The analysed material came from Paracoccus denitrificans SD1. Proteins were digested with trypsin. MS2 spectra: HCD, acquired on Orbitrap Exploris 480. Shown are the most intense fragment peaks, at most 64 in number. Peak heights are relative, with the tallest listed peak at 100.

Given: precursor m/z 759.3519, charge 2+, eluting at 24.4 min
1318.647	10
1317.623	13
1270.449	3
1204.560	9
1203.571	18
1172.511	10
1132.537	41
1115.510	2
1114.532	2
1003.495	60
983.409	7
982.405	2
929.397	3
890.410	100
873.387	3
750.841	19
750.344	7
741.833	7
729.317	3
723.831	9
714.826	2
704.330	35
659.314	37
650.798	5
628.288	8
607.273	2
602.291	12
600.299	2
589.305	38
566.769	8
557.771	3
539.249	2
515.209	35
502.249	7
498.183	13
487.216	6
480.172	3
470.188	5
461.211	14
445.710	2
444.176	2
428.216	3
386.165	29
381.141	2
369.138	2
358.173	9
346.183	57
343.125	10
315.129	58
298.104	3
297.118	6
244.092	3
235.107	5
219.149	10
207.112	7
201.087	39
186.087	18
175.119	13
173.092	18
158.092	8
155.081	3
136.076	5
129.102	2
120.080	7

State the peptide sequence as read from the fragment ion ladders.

Precursor m/z 759.3519 at 2+ works out to 1516.689 Da neutral mass.

Reading the y ions from the C-terminus, with water plus a proton (19.018) as the start:
y1 175.119: +156.101 = R
y3 346.183: +171.064 = a mass that would fit G + N
y4 461.211: +115.028 = D
y5 589.305: +128.094 = K
y6 704.330: +115.025 = D
y7 890.410: +186.080 = W
y8 1003.495: +113.085 = L/I
y9 1132.537: +129.042 = E
y10 1203.571: +71.034 = A
y11 1317.623: +114.052 = N
How far from the last y ion to MH+? 200.07 = a mass that would fit A + E, or C + P

b ladder, starting at 1.007 for a proton, read from the N-terminus:
b2 201.087: +200.080 = a mass that would fit A + E, or C + P
b3 315.129: +114.042 = N
b4 386.165: +71.036 = A
b5 515.209: +129.044 = E
b6 628.288: +113.079 = L/I
b8 929.397: +301.109 = a mass that would fit D + W
b10 1172.511: +243.114 = a mass that would fit D + K, or G + W, or R + S
The last b ion falls 327.17 short of MH+ minus water, which corresponds to a gap of unknown composition

What the steps support is [gap 200.080]NAELWDKD[gap 171.064]R; they leave the rest open. L = Leu or Ile.

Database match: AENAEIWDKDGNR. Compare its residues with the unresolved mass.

200.080 = AE (calculated 200.080)
171.064 = GN (calculated 171.064)
Total: 1516.691 Da calculated, 1516.689 Da from the precursor.

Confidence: 0.99
Peak annotations:
158.092	y1-NH3+
173.092	a2+
175.119	y1+
186.087	int. NA
201.087	b2+
244.092	int. EN
297.118	b3-H2O+
298.104	b3-NH3+
315.129	b3+
346.183	y3+
358.173	a4+
369.138	b4-NH3+
386.165	b4+
428.216	int. NAEI
445.710	y7++
461.211	y4+
487.216	a5+
498.183	b5-NH3+
502.249	y8++
515.209	b5+
557.771	y9-H2O++
566.769	y9++
589.305	y5+
600.299	a6+
602.291	y10++
628.288	b6+
650.798	y11-NH3++
659.314	y11++
704.330	y6+
714.826	y12-H2O++
723.831	y12++
750.344	p-H2O++
750.841	p-NH3++
873.387	y7-NH3+
890.410	y7+
929.397	b8+
1003.495	y8+
1114.532	y9-H2O+
1115.510	y9-NH3+
1132.537	y9+
1172.511	b10+
1203.571	y10+
1317.623	y11+